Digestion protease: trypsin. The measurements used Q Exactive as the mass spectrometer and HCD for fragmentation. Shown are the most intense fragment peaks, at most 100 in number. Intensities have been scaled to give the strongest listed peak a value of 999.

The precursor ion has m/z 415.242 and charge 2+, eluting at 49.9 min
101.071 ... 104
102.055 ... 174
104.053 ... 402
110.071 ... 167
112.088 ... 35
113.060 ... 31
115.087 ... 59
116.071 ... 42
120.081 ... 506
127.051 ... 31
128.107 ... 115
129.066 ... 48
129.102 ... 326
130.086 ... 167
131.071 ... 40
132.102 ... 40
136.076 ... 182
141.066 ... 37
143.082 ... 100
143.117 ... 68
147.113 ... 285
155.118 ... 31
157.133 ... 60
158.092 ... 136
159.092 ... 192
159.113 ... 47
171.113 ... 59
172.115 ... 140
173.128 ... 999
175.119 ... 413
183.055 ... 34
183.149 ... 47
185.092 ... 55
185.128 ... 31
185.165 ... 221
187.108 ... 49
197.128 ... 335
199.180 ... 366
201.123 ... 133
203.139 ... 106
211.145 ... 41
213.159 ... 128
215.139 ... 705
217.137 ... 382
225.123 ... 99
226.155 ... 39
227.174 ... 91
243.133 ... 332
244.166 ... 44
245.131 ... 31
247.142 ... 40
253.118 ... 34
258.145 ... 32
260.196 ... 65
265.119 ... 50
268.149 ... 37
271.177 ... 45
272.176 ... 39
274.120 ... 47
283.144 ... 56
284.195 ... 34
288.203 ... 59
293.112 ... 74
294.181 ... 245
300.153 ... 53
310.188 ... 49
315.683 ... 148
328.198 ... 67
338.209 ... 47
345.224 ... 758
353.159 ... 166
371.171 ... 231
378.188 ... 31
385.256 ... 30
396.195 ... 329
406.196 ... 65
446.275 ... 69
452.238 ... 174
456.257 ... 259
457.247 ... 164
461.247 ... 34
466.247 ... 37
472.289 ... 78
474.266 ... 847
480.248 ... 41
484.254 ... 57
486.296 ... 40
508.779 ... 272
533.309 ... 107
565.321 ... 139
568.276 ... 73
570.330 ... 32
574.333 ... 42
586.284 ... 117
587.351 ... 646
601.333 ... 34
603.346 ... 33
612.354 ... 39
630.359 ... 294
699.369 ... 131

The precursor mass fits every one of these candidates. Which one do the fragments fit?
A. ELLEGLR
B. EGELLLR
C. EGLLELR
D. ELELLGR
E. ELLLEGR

A

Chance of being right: 0.95
Ion assignments:
mz,ion
474.27,y_4+
345.22,y_3+
215.14,a_2+
587.35,y_5+
175.12,y_1+
243.13,b_2+
456.26,y_4-H2O+
294.18,y_5++
102.06,a_1+
158.09,y_1-NH3+
225.12,b_2-H2O+
328.20,y_3-NH3+
288.20,y_2+
300.15,int LEG
338.21,b_3-H2O+
271.18,y_2-NH3+
112.09,imm R-NH3
570.33,y_5-NH3+